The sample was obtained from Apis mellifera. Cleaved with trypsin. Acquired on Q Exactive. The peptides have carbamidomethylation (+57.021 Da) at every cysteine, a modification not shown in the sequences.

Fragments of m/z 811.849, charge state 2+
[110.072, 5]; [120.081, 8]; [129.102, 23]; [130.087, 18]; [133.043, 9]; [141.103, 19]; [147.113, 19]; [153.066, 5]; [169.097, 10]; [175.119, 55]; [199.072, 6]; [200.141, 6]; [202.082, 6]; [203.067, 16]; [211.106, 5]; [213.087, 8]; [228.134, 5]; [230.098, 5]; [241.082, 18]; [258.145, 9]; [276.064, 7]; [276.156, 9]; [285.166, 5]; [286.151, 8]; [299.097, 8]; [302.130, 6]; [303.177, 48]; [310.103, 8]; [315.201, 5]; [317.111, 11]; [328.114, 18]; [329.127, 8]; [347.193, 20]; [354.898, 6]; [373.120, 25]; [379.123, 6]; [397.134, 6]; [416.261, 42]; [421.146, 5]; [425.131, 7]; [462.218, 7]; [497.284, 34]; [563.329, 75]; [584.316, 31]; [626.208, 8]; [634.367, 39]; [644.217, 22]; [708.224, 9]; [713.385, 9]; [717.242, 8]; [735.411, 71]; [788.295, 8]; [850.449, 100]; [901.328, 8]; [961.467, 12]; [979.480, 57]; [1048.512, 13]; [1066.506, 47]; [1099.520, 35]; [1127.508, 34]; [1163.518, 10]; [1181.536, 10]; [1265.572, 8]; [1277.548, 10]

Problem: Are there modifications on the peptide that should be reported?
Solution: Yes. Modification entry: cyclisation to pyroglutamate on the N-terminus.

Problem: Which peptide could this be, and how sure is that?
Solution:
- [Gln->pyro-Glu]-QESDNSEDTAFIQR | 99%

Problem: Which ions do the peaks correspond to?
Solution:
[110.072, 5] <none>; [120.081, 8] <immonium F>; [129.102, 23] <none>; [130.087, 18] <none>; [133.043, 9] <none>; [141.103, 19] <none>; [147.113, 19] <none>; [153.066, 5] <none>; [169.097, 10] <none>; [175.119, 55] <y1>; [199.072, 6] <none>; [200.141, 6] <none>; [202.082, 6] <int NS>; [203.067, 16] <int SD>; [211.106, 5] <none>; [213.087, 8] <a2>; [228.134, 5] <none>; [230.098, 5] <none>; [241.082, 18] <b2>; [258.145, 9] <none>; [276.064, 7] <none>; [276.156, 9] <none>; [285.166, 5] <y2-H2O>; [286.151, 8] <y2-NH3>; [299.097, 8] <int SDN-H2O>; [302.130, 6] <none>; [303.177, 48] <y2>; [310.103, 8] <b3-H2O>; [315.201, 5] <none>; [317.111, 11] <int SDN>; [328.114, 18] <b3>; [329.127, 8] <none>; [347.193, 20] <none>; [354.898, 6] <none>; [373.120, 25] <none>; [379.123, 6] <none>; [397.134, 6] <none>; [416.261, 42] <y3>; [421.146, 5] <none>; [425.131, 7] <b4-H2O>; [462.218, 7] <none>; [497.284, 34] <none>; [563.329, 75] <y4>; [584.316, 31] <none>; [626.208, 8] <b6-H2O>; [634.367, 39] <y5>; [644.217, 22] <b6>; [708.224, 9] <none>; [713.385, 9] <none>; [717.242, 8] <none>; [735.411, 71] <y6>; [788.295, 8] <none>; [850.449, 100] <y7>; [901.328, 8] <none>; [961.467, 12] <y8-H2O>; [979.480, 57] <y8>; [1048.512, 13] <y9-H2O>; [1066.506, 47] <y9>; [1099.520, 35] <none>; [1127.508, 34] <none>; [1163.518, 10] <none>; [1181.536, 10] <none>; [1265.572, 8] <none>; [1277.548, 10] <none>